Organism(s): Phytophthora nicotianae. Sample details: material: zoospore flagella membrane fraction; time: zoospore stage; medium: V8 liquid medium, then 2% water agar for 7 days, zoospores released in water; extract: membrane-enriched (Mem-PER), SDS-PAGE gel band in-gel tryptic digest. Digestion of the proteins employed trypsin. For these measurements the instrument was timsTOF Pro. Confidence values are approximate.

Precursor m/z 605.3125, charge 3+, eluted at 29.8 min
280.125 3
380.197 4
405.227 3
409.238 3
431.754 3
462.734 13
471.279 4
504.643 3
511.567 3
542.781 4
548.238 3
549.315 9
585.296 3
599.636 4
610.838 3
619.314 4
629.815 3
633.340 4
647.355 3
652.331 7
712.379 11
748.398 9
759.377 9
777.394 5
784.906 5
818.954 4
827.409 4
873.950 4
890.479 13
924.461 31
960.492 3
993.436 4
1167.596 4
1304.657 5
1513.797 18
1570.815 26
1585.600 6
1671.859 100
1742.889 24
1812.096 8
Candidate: AATGPIHELPDYNFIR
Chance of being right: 0.99
Runners-up: n/a
Theoretical neutral mass: 1812.9159 Da
Error: -0.1 ppm
Explained intensity: 78%
Precursor neutral mass: 1812.916 Da
Termini: one end was not made by the enzyme
Peak assignments:
mz,ion
1671.859,y14
924.461,y7
1570.815,y13
1742.889,y15
1513.797,y12
890.479,b9
462.734,y7^2+
712.379,y5
549.315,y4
748.398,y12-H2O^2+
759.377,b8-H2O
652.331,y10^2+
777.394,b8
380.197,b5-H2O
827.409,y6
542.781,b11-H2O^2+
599.636,prec-NH3^3+
405.227,int(GPIH)